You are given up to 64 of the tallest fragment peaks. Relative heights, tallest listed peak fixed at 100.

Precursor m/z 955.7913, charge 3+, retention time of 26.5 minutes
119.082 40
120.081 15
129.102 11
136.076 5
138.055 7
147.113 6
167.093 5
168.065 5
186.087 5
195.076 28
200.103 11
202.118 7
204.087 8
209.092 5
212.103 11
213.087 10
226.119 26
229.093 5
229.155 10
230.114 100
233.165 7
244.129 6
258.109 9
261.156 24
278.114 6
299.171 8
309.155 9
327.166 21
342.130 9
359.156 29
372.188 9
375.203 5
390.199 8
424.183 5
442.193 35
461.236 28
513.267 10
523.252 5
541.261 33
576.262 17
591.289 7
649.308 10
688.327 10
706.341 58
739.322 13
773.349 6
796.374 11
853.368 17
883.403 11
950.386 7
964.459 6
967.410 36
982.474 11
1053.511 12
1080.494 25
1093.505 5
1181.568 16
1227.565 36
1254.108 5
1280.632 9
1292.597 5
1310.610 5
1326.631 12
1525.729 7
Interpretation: TQEPTQQH(cam)FSVAQVFLNNYDAENK
How sure: 0.35
Runners-up: n/a
Neutral mass: 2864.352 Da
Assignments: y1 +K = 147.113, y2 +N = 261.156, y3 +E = 390.199, y4 +A = 461.236, y5 +D = 576.262, y6 +Y = 739.322, y7 +N = 853.368, y8 +N = 967.410, y9 +L = 1080.494, y10 +F = 1227.565, y11 +V = 1326.631, y13 +AQ = 1525.729, y21++ = 1254.108, b2 +TQ = 230.114, b3 +E = 359.156, b12++ = 706.341, y1-H2O = 129.102, y2-NH3 = 244.129, y3-H2O = 372.188, y8-NH3 = 950.386, b2-H2O = 212.103, b2-NH3 = 213.087, b3-NH3 = 342.130, a2 = 202.118, int AQ = 200.103, int NN = 229.093, int QE = 258.109, int NY = 278.114, int VAQ = 299.171, int PTQ-H2O = 309.155, int PTQ = 327.166, int QVF = 375.203, int PTQQH(cam) = 649.308, int PTQQH(cam)F = 796.374, imm(F) = 120.081, imm(Y) = 136.076

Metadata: Organism(s): Homo sapiens. The study asks whether elexacaftor/tezacaftor/ivacaftor (ETI) modulator therapy shifts the cystic fibrosis sputum proteome toward health. Sputum from people with cystic fibrosis was sampled before and after starting ETI and compared with sputum from healthy volunteers and with repeat samples from patients not eligible for ETI, using label-free proteomics. Experimental condition: material: sputum. The peptides result from digestion with trypsin. Acquisition instrument: Q Exactive HF.